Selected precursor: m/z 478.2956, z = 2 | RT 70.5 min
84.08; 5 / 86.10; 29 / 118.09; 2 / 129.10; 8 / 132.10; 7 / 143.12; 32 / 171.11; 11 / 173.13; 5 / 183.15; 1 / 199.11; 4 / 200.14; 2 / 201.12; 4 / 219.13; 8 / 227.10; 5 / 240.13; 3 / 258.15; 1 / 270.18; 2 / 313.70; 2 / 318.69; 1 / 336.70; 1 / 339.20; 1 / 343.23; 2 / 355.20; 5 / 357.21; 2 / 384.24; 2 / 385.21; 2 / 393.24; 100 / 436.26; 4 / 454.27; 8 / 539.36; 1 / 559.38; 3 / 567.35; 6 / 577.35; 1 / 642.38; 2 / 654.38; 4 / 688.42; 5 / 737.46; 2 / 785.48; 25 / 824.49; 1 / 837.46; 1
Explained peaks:
y1 +L	132.10
y2 +S	219.13
y5 +KVL	559.38
y6 +E	688.42
y7 +P	785.48
y7^2	393.24
b2 +GL	171.11
b7	737.46
b8 +S	824.49
y2-H2O	201.12
y7-H2O^2	384.24
a2	143.12
PE-CO internal	199.11
PE internal	227.10
EK-H2O internal	240.13
EK internal	258.15
EKV-H2O internal	339.20
PEK internal	355.20
EKV internal	357.21
PEKV internal	454.27
PEKVL internal	567.35
PEKVLS internal	654.38
Imm-K-NH3	84.08
Imm-L/I	86.10
Hits:
* GLPEKVLSL	99%
PTMs: none
Elemental formula: C44H78N10O13
Calculated monoisotopic mass: 954.5750 Da
Explained intensity: 88%
Organism: Homo sapiens
Observed mass: 954.577 Da
Residues whose order the peaks leave open: G1-L2, K5-L7

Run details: Derived from Homo sapiens. No protease digestion was performed before the peptides were measured. The instrument in this experiment was Orbitrap Fusion; ions were fragmented by HCD.